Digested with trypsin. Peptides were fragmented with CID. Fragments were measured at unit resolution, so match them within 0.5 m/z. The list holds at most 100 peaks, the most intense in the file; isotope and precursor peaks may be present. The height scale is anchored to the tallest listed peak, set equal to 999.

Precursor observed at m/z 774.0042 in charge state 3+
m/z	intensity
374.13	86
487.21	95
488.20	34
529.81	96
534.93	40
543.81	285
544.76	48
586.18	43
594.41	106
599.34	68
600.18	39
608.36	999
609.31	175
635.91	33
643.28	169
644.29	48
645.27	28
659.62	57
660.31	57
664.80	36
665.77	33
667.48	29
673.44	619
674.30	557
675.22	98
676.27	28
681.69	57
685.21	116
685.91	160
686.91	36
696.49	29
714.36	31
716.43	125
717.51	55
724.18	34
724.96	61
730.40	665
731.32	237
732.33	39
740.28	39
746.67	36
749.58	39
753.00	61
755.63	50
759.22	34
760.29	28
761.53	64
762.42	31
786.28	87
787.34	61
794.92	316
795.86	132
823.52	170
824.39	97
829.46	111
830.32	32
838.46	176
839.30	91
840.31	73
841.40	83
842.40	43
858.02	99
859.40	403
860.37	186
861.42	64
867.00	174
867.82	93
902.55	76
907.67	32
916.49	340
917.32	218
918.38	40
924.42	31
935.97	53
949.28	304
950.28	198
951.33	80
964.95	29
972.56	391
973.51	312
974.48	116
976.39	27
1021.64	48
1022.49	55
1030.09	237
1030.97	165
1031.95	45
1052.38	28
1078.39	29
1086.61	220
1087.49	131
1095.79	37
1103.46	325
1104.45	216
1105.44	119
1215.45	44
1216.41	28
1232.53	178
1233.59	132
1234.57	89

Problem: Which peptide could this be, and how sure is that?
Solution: LEM[+15.9949]PNEDQNENNEAKC[+57.0215]LGAQ [good, 85%]

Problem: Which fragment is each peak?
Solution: 487.21 b4, 730.40 b6, 488.20 b4 M+1, 731.32 b6 M+1

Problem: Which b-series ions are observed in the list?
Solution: b4 and b6.

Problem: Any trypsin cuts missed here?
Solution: 1; cleavage was missed after K15.

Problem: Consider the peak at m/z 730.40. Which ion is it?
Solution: The peak at m/z 730.40 is the ion b6, which here means the first 6 residues (LEMPNE), charge 1+.